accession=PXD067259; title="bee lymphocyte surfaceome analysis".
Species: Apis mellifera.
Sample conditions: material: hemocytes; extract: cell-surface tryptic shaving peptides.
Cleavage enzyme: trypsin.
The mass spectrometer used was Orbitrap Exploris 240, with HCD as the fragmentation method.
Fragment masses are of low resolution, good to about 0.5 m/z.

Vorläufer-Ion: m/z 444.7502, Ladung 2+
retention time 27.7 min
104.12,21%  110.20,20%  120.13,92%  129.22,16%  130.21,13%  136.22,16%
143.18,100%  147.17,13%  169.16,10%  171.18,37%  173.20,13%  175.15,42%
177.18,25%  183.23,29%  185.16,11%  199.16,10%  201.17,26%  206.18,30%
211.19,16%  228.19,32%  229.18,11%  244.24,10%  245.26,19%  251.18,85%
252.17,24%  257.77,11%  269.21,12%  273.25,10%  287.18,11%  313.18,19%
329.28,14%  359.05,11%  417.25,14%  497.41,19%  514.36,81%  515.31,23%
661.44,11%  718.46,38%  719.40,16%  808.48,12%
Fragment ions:
120.13  Imm-F
143.18  a2
171.18  b2
175.15  y1
228.19  b3
257.77  y4²⁺
287.18  y2-NH3
417.25  y3
514.36  y4
515.31  y4 M+1
661.44  y5
718.46  y6
719.40  y6 M+1
Possible identities:
  GLGFPIER (confident)
Elemental formula: C41H65N11O11
Calculated mass: 887.4865 Da
Matched intensity: 50%
Backbone bonds with an ion: 5 of 7
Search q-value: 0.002
Organism: Apis mellifera
Order taken from the database: G1-L2, I6-E7